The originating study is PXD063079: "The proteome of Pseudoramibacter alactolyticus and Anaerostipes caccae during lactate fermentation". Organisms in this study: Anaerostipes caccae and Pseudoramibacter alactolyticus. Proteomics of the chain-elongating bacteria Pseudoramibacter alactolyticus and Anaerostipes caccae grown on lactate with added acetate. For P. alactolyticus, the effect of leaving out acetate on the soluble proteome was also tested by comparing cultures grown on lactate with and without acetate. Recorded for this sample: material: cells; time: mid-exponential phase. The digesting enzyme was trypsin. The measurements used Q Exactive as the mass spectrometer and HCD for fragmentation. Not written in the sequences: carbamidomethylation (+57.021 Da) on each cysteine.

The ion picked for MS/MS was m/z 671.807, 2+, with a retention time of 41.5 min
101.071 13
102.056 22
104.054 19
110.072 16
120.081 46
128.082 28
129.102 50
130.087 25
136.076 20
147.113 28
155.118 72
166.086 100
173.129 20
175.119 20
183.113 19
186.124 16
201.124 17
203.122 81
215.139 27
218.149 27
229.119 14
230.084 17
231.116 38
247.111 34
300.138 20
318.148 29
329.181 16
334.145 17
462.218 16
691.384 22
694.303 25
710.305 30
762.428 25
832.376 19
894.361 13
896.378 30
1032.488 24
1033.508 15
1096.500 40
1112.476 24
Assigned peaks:
- 102.056: immonium E
- 104.054: immonium M
- 129.102: y(1)-H2O
- 130.087: y(1)-NH3
- 147.113: y(1)
- 183.113: b(2)-CH4SO
- 201.124: y(2)-NH3
- 218.149: y(2)
- 247.111: b(2)
- 329.181: y(3)-H2O
- 334.145: b(3)
- 462.218: y(4)
- 710.305: y(6)
- 896.378: y(7)
- 1096.500: y(9)
Leading candidate: VM[+15.9949]SLWTM[+15.9949]DEAK, probability 0.99
Modified residues: oxidation on M2 and oxidation on M7
Elemental formula: C57H91N13O20S2
Calculated mass: 1341.5945 Da
Matched intensity: 34%
Backbone bonds with an ion: 7 of 10
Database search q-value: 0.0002
From protein: Phosphoenolpyruvate-protein phosphotransferase (ptsP, B0MJA7)
Observed mass: 1341.599 Da